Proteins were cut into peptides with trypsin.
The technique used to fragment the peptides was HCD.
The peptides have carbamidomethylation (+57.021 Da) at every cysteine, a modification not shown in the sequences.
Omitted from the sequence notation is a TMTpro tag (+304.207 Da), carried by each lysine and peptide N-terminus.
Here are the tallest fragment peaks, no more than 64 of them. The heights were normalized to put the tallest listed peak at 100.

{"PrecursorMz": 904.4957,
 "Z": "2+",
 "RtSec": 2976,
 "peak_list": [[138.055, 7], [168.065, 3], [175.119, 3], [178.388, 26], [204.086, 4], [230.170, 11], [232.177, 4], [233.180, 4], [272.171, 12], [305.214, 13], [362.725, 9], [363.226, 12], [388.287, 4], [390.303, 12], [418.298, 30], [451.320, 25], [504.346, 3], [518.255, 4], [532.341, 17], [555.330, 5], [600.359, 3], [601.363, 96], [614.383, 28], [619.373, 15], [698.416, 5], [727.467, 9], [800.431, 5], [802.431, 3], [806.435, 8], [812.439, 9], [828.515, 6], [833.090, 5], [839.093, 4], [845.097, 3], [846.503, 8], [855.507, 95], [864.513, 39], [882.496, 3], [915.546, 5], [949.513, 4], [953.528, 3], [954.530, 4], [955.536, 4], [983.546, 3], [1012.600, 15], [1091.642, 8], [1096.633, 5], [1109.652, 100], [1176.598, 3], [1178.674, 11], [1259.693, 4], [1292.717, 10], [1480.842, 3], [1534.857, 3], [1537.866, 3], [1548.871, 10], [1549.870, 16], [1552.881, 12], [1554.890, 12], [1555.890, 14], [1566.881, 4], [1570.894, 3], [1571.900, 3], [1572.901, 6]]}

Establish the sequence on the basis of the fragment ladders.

The precursor sits at m/z 904.4957 with charge 2+, so the neutral mass is 1806.977 Da.

y ladder as read from the C-terminus, with water plus a proton (19.018) as the base:
y1 451.320: +432.302 = K(+304.21)
y2 614.383: +163.063 = Y
y3 727.467: +113.084 = L/I
y4 828.515: +101.048 = T
y5 915.546: +87.031 = S
y6 1012.600: +97.054 = P
y7 1109.652: +97.052 = P
Intact peptide (MH+) less the final y ion: 698.33 = an open gap

b ions, from the N-terminus, starting at a proton (1.007):
b1 418.298: +417.291 = L/I with the terminal +304.21
b2 532.341: +114.043 = N

The complement of y 1109.652 lies 167.00 from b 532.341: S(+79.97)

The peptide comes out as LNS[+79.9663]PPSTIYK, calculated mass 1806.978 Da. These steps cannot tell L from I.

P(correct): 99%
Fragment matches:
305.214,intact tag
390.303,a1
418.298,b1
451.320,y1
504.346,a2
532.341,b2
555.330,y7²⁺
601.363,b3-H3PO4
614.383,y2
698.416,b4-H3PO4
727.467,y3
828.515,y4
855.507,parent-H3PO4²⁺
882.496,b6-H3PO4
915.546,y5
983.546,b7-H3PO4
1012.600,y6
1091.642,y7-H2O
1096.633,b8-H3PO4
1109.652,y7
1176.598,b8-H2O
1178.674,y8-H3PO4
1259.693,b9-H3PO4
1292.717,y9-H3PO4